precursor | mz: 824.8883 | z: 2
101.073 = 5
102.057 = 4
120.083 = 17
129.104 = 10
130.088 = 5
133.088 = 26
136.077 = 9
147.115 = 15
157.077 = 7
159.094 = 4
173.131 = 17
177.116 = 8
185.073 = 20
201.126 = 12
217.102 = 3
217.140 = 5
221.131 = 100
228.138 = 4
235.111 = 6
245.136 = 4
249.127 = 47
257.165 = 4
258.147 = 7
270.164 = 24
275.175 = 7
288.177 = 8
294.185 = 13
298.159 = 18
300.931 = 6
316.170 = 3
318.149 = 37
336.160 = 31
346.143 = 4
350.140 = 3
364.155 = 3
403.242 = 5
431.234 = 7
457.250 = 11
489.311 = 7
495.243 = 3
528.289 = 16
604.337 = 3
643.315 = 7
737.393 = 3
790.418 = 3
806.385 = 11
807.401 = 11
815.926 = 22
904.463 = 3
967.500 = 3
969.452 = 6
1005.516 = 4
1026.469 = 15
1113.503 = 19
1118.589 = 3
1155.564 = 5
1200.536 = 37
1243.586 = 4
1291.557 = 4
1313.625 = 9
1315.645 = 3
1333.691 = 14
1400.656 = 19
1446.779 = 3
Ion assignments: 147.12 (y1+) | 294.19 (y2+) | 457.25 (y3+) | 528.29 (y4+) | 643.32 (y5+) | 806.39 (y6+) | 969.45 (y7+) | 1026.47 (y8+) | 1113.50 (y9+) | 1200.54 (y10+) | 1313.63 (y11+) | 1400.66 (y12+) | 249.13 (b2+) | 336.16 (b3+) | 129.10 (y1-H2O+) | 130.09 (y1-NH3+) | 318.15 (b3-H2O+) | 431.23 (b4-H2O+) | 221.13 (a2+) | 173.13 (internal-SL-CO) | 201.13 (internal-SL) | 217.10 (internal-FS-H2O) | 235.11 (internal-FS) | 350.14 (internal-YDA) | 120.08 (immonium F) | 136.08 (immonium Y)
Leading candidate: TFSLSSGYYDAYFK (high, 99%)
Modifications: none
Elemental formula: C79H105N15O24
Explained intensity: 64%
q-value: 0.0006
Cleavage: one end was not made by the enzyme
Order not fixed by the main ion series: T1-F2

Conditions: Experimental condition: material: bacterial cells; medium: meat simulation medium; time: exponential growth phase. Cleaved with trypsin. The instrument in this experiment was Q Exactive HF-X; ions were fragmented by HCD.